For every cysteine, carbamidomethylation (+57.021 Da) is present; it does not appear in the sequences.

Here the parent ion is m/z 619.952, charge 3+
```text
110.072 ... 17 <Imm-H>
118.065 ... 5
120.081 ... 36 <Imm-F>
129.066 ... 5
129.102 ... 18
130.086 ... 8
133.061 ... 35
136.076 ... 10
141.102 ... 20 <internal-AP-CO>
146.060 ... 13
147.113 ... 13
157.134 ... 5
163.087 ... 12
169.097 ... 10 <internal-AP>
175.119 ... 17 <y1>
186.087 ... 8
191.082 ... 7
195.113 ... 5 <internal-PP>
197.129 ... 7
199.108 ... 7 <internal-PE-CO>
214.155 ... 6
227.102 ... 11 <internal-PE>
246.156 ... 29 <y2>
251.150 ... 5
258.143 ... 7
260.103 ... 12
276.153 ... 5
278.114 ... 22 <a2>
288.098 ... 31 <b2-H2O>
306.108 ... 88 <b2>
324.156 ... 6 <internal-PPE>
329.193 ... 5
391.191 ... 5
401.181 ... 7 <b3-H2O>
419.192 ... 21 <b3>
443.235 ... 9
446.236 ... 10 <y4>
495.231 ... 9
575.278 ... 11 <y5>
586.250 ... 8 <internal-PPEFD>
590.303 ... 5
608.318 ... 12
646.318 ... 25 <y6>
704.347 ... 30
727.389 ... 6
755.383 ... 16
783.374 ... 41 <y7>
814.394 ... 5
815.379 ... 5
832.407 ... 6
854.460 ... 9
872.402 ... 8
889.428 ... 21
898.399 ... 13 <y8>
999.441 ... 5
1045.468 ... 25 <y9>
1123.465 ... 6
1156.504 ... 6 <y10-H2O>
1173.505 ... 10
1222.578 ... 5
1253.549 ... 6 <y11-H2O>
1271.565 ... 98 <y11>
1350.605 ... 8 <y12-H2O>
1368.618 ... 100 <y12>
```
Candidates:
1) DW(+3.99)IAPPEFDHAEAEAR (fairly high)
Modified residues: oxidation to kynurenine on W2 | Elemental formula: C82H116N22O28 | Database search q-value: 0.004 | Neutral mass: 1856.834 Da

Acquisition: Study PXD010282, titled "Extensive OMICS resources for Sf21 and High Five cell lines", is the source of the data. Species listed for the study: Spodoptera frugiperda and Trichoplusia ni. Recorded for this sample: strain: Sf21; material: cells; extract: tryptic peptides, high pH reversed-phase prefractionated; method: MaxQuant Andromeda peak list, HCD FTMS. Digestion enzyme: trypsin. Fragment m/z values are singly charged equivalents where a charge could be assigned, and as recorded otherwise.